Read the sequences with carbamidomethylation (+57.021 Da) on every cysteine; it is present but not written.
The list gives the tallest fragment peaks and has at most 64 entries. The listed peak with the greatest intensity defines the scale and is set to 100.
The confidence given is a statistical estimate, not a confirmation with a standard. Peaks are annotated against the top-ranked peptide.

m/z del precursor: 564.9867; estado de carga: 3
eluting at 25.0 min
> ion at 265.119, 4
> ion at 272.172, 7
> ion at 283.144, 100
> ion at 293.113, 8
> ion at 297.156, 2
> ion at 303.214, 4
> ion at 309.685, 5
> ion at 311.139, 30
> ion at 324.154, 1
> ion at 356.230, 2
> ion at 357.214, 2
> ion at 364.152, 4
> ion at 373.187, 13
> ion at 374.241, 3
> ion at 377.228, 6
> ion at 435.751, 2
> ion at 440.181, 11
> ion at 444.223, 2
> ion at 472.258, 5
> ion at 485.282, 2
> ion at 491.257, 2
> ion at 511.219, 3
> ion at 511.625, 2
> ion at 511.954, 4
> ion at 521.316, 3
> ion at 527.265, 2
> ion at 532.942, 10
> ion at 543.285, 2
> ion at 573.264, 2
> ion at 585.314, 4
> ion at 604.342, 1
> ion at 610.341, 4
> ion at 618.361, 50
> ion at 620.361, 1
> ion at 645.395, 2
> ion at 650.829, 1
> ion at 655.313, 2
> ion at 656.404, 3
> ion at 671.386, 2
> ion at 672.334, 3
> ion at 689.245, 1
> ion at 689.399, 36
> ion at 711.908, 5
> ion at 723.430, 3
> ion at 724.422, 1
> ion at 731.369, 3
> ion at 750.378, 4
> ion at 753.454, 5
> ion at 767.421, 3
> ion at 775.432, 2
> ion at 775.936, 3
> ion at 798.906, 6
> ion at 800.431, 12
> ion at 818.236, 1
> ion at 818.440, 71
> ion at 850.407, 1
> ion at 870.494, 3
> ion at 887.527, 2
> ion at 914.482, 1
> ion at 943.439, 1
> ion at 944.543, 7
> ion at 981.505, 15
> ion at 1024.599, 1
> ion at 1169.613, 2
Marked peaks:
* 303.214 = y2+ +KR
* 604.342 = y5+ +SVD
* 887.527 = y8+ +GLL
* 1024.599 = y9+ +H
* 711.908 = y13++
* 775.936 = y14++ +Q
* 645.395 = y12-H2O++
* 767.421 = y14-NH3++
* 440.181 = b5-NH3+
Proposed sequence: AAQDAVLHGLLSVDKR
Estimated probability: 90%
Modified residues: none | Error: +3.8 ppm | Source protein: Penicillin-binding protein 1A (MXAN_5911, Q1CZX5) | Position in protein: 322-337 | Protein's organism: Myxococcus xanthus | Order not fixed by the main ion series: D4-L7, G9-L11, S12-D14, K15-R16
Probable second peptide in the scan: FYEAPFQVK, charge 2, m/z 564.79; its peaks: b2+ 311.139, y3+ 374.241, b4+ 511.219, y5+ 618.361, y6+ 689.399, y7+ 818.440, y8+ 981.505

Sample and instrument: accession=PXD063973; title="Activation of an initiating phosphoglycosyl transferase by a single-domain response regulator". Source organism: Myxococcus xanthus DK 1622. Sample details: strain: DK1622 background; material: cells. The digestion used trypsin. Instrument: Orbitrap Exploris 480; fragmentation: HCD.